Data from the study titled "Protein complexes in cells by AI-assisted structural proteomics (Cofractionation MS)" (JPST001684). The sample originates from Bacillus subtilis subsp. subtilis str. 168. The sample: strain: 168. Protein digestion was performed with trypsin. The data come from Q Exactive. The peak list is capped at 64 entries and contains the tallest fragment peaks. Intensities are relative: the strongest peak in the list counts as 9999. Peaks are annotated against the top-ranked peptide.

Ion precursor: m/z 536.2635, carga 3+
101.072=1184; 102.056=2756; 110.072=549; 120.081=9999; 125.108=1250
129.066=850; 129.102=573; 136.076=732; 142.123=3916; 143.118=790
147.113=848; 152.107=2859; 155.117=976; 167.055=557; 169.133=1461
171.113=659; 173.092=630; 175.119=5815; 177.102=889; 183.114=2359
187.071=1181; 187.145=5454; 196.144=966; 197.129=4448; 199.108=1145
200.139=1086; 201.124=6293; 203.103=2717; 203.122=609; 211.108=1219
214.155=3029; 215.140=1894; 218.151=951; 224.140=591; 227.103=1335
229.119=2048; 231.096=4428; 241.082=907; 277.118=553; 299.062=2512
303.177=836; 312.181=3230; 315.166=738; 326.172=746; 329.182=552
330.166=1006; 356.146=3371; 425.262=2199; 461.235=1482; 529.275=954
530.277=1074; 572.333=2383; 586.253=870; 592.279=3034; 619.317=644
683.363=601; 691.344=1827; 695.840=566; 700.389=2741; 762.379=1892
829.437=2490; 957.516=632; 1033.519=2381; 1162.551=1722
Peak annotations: y1+ at 147.11, y2+ at 218.15, y4+ at 461.24, y5+ at 592.28, y6+ at 691.34, y7+ at 762.38, y1-H2O+ at 129.10, y2-H2O+ at 200.14, y2-NH3+ at 201.12, y3-NH3+ at 329.18, b2-H2O+ at 224.14, a1+ at 101.07, a2+ at 214.16, PEE internal at 356.15, immonium E at 102.06, immonium F at 120.08
Top candidate: QIPEEFTAVMDQAK (prob. 0.90)
Mods: none | Formula: C70H111N17O24S | Share of listed intensity explained: 33% | Backbone bonds with an ion: 6 of 13 | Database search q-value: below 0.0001 | Protein: Putative cysteine ligase BshC (bshC, P55342) | Stretches of unproven order: Q1-T7, D11-Q12